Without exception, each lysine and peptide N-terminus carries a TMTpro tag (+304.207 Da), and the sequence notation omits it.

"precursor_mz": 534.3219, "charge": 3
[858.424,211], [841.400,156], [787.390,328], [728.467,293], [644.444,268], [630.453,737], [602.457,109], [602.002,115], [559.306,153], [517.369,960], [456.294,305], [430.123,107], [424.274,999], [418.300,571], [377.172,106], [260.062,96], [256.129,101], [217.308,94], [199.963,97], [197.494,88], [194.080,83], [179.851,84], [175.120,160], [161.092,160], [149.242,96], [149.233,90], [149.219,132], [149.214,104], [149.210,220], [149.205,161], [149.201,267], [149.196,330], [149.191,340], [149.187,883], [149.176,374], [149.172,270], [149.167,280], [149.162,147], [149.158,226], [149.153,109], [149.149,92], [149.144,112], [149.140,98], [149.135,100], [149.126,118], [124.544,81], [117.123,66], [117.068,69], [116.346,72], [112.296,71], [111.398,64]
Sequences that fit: {"LVILANNCPALR": 0.99}
PTMs: only the fixed ones
Precursor mass error: -1.0 ppm
Cleavages seen: 8 of 11
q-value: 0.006
Protein match: Large ribosomal subunit protein eL30 (Rpl30, P62889)
Position in protein: 45-56
Organism: Mus musculus
What each peak is:
m/z 517.369: b2
m/z 630.453: b3
m/z 418.300: b1
m/z 787.390: y7
m/z 456.294: y4
m/z 858.424: y8
m/z 175.120: y1
m/z 841.400: y8-NH3
m/z 559.306: y5
m/z 602.457: a3

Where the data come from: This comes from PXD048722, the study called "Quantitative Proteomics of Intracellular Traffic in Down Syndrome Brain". Organism of origin: Mus musculus. The sample: strain: Ts65Dn x B6C3F1 offspring; material: cerebral cortex synaptic fraction; extract: Triton-insoluble synaptic fraction. Enzyme: trypsin. The instrument in this experiment was Orbitrap Fusion.